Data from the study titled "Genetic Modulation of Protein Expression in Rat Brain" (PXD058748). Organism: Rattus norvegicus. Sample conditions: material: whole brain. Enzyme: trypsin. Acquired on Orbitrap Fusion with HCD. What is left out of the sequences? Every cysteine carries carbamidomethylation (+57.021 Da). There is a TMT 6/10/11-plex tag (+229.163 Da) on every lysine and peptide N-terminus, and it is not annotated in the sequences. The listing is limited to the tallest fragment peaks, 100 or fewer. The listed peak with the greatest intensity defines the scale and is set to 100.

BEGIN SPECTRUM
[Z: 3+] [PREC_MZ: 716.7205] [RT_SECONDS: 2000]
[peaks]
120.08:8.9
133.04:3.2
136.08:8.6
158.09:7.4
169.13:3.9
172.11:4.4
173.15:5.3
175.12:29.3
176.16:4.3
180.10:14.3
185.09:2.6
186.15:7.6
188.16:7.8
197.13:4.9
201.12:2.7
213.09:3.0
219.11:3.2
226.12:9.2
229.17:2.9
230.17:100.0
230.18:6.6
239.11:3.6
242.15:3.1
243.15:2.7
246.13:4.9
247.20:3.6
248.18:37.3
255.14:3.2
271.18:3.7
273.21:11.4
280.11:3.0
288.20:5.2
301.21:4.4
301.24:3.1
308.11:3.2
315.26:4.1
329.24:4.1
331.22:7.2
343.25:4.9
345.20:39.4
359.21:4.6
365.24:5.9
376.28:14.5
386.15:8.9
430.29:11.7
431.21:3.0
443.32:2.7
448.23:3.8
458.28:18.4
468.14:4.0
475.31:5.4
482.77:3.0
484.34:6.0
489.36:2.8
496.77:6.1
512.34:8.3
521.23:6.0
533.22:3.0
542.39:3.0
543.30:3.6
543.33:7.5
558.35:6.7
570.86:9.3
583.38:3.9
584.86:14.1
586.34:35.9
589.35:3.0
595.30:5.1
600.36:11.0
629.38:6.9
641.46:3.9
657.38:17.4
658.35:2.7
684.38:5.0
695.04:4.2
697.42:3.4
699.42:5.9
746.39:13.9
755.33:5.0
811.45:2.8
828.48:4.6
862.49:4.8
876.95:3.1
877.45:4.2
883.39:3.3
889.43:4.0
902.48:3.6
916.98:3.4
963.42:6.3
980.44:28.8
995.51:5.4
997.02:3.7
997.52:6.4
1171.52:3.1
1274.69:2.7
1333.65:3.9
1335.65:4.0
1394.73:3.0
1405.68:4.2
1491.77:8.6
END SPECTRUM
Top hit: DIQAPGKPQCFCLR (99%)
Explained intensity: 55%
Bond coverage: 13 of 13
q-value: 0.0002
Measured neutral mass: 2147.140 Da
Labelled peaks: 120.08 imm(F) | 133.04 imm(C(cam)) | 158.09 y1-NH3 | 175.12 y1 | 226.12 internal APG | 230.17 intact tag | 271.18 y2-NH3 | 288.20 y2 | 345.20 b1 | 386.15 internal PQC | 430.29 a2 | 431.21 y3-NH3 | 448.23 y3 | 458.28 b2 | 468.14 internal CFC | 512.34 internal PGK | 533.22 internal PQCF | 558.35 a3 | 583.38 internal KPQ | 584.86 b7(2+) | 586.34 b3 | 595.30 y4 | 629.38 a4 | 657.38 b4 | 697.42 b9(2+) | 746.39 y10(2+) | 755.33 y5 | 811.45 b6 | 883.39 y6 | 902.48 y13(2+) | 963.42 y7-NH3 | 980.44 y7 | 1394.73 y9 | 1491.77 y10